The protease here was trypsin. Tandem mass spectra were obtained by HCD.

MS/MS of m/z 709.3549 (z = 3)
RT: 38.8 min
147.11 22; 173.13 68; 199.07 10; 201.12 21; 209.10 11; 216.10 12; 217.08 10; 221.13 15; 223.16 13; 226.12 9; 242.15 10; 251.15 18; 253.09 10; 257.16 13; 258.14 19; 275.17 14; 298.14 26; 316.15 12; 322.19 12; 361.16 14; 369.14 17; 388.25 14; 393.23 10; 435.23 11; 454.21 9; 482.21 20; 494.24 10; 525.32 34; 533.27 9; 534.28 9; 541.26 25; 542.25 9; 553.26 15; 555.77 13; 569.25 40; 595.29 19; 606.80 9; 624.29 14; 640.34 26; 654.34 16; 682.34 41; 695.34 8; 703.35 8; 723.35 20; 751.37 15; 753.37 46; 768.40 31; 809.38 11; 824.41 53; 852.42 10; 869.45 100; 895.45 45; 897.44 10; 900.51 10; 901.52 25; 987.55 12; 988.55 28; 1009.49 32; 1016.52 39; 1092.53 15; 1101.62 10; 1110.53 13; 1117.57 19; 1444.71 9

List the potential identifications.
SLC[Carbamidomethyl]AHLAAANTFTQDHLQK
Confidence: 0.99

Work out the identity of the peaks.
147.11 (y1); 275.17 (y2); 388.25 (y3); 525.32 (y4); 640.34 (y5); 768.40 (y6); 869.45 (y7); 435.23 (y7++); 1016.52 (y8); 1117.57 (y9); 1444.71 (y13); 201.12 (b2); 361.16 (b3); 569.25 (b5); 682.34 (b6); 753.37 (b7); 824.41 (b8); 895.45 (b9); 1009.49 (b10); 1110.53 (b11); 555.77 (b11++); 257.16 (y2-H2O); 258.14 (y2-NH3); 751.37 (y6-NH3); 852.42 (y7-NH3); 1092.53 (b11-H2O); 173.13 (a2); 541.26 (a5); 654.34 (a6); 703.35 (p-H2O+++); 209.10 (internal AH); 216.10 (internal NT); 223.16 (internal HL-CO); 242.15 (internal LQ); 251.15 (internal HL); 253.09 (internal DH); 322.19 (internal AHL); 369.14 (internal C[Carbamidomethyl]AH); 393.23 (internal AHLA); 494.24 (internal QDHL)

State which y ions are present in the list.
y1, y2, y3, y4, y5, y6, y7, y8, y9 and y13.